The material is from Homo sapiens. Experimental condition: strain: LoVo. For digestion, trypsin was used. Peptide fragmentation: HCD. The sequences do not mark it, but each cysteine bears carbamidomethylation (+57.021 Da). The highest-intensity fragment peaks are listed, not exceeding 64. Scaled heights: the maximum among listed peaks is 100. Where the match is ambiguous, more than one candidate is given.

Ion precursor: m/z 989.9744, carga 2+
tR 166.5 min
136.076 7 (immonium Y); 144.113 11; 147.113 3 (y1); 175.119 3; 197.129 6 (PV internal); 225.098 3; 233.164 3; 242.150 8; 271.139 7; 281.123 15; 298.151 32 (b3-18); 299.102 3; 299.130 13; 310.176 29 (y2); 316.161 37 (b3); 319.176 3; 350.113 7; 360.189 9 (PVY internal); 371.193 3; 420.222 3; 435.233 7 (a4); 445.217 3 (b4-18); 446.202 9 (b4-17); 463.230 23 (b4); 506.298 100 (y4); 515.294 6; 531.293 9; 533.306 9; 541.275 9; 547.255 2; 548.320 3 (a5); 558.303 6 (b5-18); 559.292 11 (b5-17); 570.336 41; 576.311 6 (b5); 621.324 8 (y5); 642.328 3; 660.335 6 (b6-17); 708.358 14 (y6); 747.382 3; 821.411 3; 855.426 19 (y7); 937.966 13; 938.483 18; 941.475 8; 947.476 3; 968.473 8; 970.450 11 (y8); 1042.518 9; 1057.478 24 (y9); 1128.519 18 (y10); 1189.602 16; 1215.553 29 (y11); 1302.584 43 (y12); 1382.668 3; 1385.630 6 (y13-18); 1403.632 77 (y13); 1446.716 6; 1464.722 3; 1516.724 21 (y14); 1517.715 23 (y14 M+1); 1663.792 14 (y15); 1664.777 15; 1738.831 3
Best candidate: [Carbamyl]-GSKFITSSASDFSDPVYK (prob. 80%); or GSK[Carbamyl]FITSSASDFSDPVYK (prob. 15%)
Localization is not certain.
Protein's organism: Homo sapiens
Observed mass: 1977.934 Da